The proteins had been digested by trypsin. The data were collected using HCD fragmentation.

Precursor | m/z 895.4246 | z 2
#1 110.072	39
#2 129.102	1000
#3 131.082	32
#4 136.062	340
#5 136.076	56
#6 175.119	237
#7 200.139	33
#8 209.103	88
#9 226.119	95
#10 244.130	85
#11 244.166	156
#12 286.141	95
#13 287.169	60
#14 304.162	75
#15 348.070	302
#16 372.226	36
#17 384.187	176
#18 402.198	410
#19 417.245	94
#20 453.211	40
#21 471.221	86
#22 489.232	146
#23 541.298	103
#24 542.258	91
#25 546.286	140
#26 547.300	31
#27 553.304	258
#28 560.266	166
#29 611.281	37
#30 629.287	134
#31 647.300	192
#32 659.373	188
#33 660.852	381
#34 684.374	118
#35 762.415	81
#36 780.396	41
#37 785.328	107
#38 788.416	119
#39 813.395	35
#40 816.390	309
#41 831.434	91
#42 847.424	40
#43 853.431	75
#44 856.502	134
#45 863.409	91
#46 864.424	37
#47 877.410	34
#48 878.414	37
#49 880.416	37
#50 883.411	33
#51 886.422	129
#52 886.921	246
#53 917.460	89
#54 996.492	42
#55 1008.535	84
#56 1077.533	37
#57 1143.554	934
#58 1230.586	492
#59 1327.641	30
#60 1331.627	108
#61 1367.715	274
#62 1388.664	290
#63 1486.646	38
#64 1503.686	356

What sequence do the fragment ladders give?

The precursor ion at m/z 895.4246 carries charge 2+, so its neutral mass is 1788.835 Da.

The y series goes from the C-terminus, and its starting value is water plus a proton (19.018):
y1 175.119: +156.101 = R
y2 304.162: +129.043 = E
y3 417.245: +113.083 = L/I
y4 546.286: +129.041 = E
y5 659.373: +113.087 = L/I
y6 788.416: +129.043 = E
y7 917.460: +129.044 = E
y9 1143.554: +226.094 = a mass that would fit E + P
y10 1230.586: +87.032 = S
y11 1331.627: +101.041 = T
y12 1388.664: +57.037 = G
y13 1503.686: +115.022 = D
Last y ion to whole peptide (MH+): 286.16 = a gap of unknown composition

Here is the b series, read from the N-terminus and starting from a proton (1.007):
b? 287.169: +286.162 = a gap of unknown composition
b? 402.198: +115.029 = D
b? 560.266: +158.068 = a mass that would fit A + S, or G + T
b? 647.300: +87.034 = S

Result: <286.162>DGTS<226.094>EELELER, incomplete where a mass is shown. L = Leu or Ile.

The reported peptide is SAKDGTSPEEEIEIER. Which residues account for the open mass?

286.162 Da is SAK, whose residues add up to 286.164.
226.094 Da is PE, whose residues add up to 226.095.
The whole peptide comes to 1788.838 Da, against 1788.835 measured.

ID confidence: near certain, 99%
Assignments: 1143.554 [y_9], 1230.586 [y_10], 402.198 [b_4], 1503.686 [y_13], 816.390 [y_14 2+], 1388.664 [y_12], 886.921 [parent-NH3 2+], 175.119 [y_1], 647.300 [b_7], 659.373 [y_5], 384.187 [b_4-H2O], 560.266 [b_6], 546.286 [y_4], 629.287 [b_7-H2O], 886.422 [parent-H2O 2+], 788.416 [y_6], 1331.627 [y_11], 286.141 [internal-TSP], 417.245 [y_3], 542.258 [b_6-H2O], 917.460 [y_7], 244.130 [internal-KD], 304.162 [y_2], 287.169 [b_3], 1486.646 [y_13-NH3], 200.139 [internal-AK], 131.082 [a_2]